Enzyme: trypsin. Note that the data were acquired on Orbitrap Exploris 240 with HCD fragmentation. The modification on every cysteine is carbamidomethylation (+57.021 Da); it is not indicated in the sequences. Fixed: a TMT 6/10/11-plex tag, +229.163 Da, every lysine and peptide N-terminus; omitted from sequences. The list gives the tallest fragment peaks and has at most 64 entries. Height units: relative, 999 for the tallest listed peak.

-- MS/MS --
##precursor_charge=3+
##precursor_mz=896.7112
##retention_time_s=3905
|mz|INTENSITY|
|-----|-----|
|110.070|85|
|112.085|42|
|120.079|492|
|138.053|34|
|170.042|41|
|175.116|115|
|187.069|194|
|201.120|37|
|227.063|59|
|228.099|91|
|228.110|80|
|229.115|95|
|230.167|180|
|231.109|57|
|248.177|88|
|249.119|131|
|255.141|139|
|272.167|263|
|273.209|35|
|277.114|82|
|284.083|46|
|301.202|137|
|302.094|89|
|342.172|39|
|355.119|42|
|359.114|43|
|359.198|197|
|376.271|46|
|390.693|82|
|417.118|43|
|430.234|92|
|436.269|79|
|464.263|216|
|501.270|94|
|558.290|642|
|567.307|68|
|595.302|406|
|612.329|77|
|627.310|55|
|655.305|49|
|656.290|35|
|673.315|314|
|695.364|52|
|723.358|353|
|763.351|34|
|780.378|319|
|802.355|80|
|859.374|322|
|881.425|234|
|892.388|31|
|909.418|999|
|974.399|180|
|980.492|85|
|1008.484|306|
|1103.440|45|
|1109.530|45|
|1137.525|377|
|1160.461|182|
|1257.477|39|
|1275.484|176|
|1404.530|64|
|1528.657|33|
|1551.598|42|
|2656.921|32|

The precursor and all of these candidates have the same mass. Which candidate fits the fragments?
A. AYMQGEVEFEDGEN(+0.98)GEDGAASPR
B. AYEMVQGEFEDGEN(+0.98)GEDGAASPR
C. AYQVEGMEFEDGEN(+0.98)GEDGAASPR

Choice A, AYMQGEVEFEDGEN(+0.98)GEDGAASPR. How many b and y ions match? 24 for A, 20 for B and 20 for C.

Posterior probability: 0.99
Peak labels:
175.116	y1
272.167	y2
359.198	y3
430.234	y4
501.270	y5
558.290	y6
673.315	y7
802.355	y8
859.374	y9
974.399	y10
1103.440	y11
1160.461	y12
1275.484	y13
1404.530	y14
1551.598	y15
301.202	b1
464.263	b2
595.302	b3
723.358	b4
780.378	b5
909.418	b6
1008.484	b7
1137.525	b8
1528.657	b11
255.141	y2-17
342.172	y3-17
655.305	y7-18
656.290	y7-17
1257.477	y13-18
763.351	b5-17
892.388	b6-17
273.209	a1
436.269	a2
567.307	a3
695.364	a4
881.425	a6
980.492	a7
1109.530	a8
187.069	int GE
201.120	int EV-28
229.115	int EV
249.119	int EF-28
277.114	int EF
284.083	int EDG-18
302.094	int EDG
359.114	int GEN(+0.98)G
417.118	int DGEN(+0.98)
112.085	imm. R-17
120.079	imm. F
230.167	cleaved tag